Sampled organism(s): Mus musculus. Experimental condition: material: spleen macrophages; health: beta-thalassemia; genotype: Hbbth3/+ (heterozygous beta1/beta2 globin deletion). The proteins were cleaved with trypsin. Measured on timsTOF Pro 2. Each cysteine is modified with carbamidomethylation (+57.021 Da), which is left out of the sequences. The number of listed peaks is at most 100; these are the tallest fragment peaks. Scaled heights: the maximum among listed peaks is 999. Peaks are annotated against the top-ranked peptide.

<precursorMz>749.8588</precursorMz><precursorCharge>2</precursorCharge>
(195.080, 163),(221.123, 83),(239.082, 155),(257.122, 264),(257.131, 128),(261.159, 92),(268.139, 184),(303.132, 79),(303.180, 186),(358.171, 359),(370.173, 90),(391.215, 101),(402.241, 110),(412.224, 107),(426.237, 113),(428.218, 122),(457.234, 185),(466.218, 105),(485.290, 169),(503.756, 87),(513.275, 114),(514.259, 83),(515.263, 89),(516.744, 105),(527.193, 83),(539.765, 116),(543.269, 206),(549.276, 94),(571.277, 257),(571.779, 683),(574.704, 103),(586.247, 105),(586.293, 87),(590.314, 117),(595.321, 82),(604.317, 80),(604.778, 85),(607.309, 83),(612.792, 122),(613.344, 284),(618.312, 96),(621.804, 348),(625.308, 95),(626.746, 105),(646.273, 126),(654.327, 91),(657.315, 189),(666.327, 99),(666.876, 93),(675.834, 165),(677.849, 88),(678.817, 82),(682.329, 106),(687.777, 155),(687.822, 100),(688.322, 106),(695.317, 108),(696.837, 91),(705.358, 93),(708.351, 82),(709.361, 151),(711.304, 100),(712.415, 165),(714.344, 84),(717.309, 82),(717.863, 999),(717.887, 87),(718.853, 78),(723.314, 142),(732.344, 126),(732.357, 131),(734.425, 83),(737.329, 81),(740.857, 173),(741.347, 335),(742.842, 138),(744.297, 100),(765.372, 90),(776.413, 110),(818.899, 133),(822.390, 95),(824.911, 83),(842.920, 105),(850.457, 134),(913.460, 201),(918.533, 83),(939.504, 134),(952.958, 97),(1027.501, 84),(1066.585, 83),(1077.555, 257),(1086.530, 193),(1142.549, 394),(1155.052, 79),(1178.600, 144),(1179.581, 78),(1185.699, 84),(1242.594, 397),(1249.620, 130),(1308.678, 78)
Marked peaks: 303.180 is y2 +QR, 402.241 is y3 +V, 549.276 is y4 +M(ox), 776.413 is y6 +VQ, 913.460 is y7 +H, 457.234 is y7++, 1027.501 is y9 +GG, 514.259 is y9++, 571.277 is y11++ +GG, 1242.594 is y12 +T, 621.804 is y12++, 657.315 is y13++ +A, 714.344 is y14++ +N, 257.122 is b3 +ANA, 358.171 is b4 +T, 586.247 is b8, 723.314 is b9 +H, 822.390 is b10 +V, 1077.555 is y11-CH4SO, 1178.600 is y12-CH4SO, 612.792 is y12-H2O++, 695.317 is a9, 717.863 is prec-CH4SO++, 740.857 is prec-H2O++, 741.347 is prec-NH3++
Candidate sequences:
1) ANATGGGGHVQM(ox)VQR [0.99]
Modified residues: oxidation on M12
Formula: C59H99N23O21S
Calculated monoisotopic mass: 1497.7107 Da
Share of listed intensity explained: 37%
Bonds covered: 11 of 14
From protein: Polyunsaturated fatty acid 5-lipoxygenase (Alox5, P48999)